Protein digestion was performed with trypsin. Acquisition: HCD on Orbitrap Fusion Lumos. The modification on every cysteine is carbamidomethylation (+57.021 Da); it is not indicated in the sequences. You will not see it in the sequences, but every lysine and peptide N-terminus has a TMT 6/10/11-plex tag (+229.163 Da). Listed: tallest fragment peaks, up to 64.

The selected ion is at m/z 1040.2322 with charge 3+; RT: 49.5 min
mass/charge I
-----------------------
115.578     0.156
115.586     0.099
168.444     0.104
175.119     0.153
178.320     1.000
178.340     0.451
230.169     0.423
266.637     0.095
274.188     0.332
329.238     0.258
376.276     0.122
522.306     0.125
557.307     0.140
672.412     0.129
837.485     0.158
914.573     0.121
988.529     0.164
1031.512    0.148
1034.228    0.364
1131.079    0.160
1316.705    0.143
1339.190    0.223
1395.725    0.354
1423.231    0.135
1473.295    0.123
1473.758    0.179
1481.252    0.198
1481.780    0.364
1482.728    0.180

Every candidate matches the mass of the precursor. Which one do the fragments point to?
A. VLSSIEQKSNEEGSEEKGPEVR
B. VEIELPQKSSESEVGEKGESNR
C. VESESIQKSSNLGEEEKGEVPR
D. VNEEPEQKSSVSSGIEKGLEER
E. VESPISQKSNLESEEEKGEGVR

Option A.

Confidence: 99%
Assigned peaks: 230.169 is intact tag | 1034.228 is p-18(3+) | 1395.725 is y21(2+) | 274.188 is y2 | 329.238 is b1 | 1339.190 is y20(2+) | 1131.079 is y16(2+) | 837.485 is b11(2+) | 175.119 is y1 | 1316.705 is y10 | 557.307 is y5 | 1423.231 is b20(2+) | 672.412 is b8(2+) | 522.306 is y7(2+) | 914.573 is y6